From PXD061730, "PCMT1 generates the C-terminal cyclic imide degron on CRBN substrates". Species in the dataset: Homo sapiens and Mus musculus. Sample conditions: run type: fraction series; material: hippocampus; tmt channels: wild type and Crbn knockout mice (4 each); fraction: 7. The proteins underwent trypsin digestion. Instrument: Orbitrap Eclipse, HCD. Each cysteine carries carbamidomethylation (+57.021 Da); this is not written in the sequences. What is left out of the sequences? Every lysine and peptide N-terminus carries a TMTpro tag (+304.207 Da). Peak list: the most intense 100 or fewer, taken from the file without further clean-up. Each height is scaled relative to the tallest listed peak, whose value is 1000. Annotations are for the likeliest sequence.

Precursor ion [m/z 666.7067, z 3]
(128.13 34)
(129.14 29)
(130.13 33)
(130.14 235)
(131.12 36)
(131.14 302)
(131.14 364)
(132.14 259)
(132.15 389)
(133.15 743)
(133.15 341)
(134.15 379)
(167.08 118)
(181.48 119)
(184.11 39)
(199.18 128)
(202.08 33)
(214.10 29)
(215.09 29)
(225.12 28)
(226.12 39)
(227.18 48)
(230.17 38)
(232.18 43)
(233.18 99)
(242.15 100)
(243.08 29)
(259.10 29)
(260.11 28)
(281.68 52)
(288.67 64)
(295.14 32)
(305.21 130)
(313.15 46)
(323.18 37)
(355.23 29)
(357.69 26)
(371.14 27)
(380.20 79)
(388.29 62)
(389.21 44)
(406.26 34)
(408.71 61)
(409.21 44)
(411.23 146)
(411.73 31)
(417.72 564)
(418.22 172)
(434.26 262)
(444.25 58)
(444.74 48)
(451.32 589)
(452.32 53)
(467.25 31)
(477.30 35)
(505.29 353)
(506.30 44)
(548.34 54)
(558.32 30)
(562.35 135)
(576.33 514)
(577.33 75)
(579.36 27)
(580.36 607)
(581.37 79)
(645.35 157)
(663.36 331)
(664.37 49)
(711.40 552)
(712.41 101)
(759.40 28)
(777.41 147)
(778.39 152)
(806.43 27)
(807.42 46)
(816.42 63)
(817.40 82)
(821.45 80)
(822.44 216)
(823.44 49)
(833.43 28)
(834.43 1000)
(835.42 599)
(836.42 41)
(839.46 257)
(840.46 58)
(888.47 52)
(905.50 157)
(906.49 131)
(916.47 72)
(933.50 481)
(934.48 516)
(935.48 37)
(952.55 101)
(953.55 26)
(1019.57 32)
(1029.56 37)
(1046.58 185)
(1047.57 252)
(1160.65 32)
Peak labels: 451.32: y1+, 580.36: y2+, 711.40: y3+, 839.46: y4+, 952.55: y5+, 434.26: b1+, 505.29: b2+, 576.33: b3+, 663.36: b4+, 777.41: b5+, 834.43: b6+, 933.50: b7+, 1046.58: b8+, 562.35: y2-H2O+, 281.68: y2-H2O++, 821.45: y4-H2O+, 822.44: y4-NH3+, 411.23: y4-H2O++, 558.32: b3-H2O+, 645.35: b4-H2O+, 759.40: b5-H2O+, 816.42: b6-H2O+, 817.40: b6-NH3+, 916.47: b7-NH3+, 1029.56: b8-NH3+, 406.26: a1+, 477.30: a2+, 548.34: a3+, 806.43: a6+, 905.50: a7+, 199.18: internal LI-CO, 202.08: internal SN, 227.18: internal LI, 242.15: internal IQ, 259.10: internal SNG, 260.11: internal QM, 355.23: internal LIQ, 305.21: tag ion, 128.13: reporter ion, 129.14: reporter ion, 130.13: reporter ion, 130.14: reporter ion, 131.14: reporter ion, 131.14: reporter ion, 132.14: reporter ion, 132.15: reporter ion, 133.15: reporter ion, 133.15: reporter ion, 134.15: reporter ion, 411.73: y4-H2O++ iso1, 452.32: y1+ iso1, 506.30: b2+ iso1, 577.33: b3+ iso1, 581.37: y2+ iso1, 664.37: b4+ iso1, 712.41: y3+ iso1, 823.44: y4-NH3+ iso1, 840.46: y4+ iso1, 953.55: y5+ iso1
Putative IDs: {"EAASNGVLIQMEK": "very likely"}
Chemical formula: C74[13C]14H150N18[15N]4O27S
Error: -6.5 ppm
Explained intensity: 73%
Bond coverage: 12 of 12
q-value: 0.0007
Observed mass: 1997.098 Da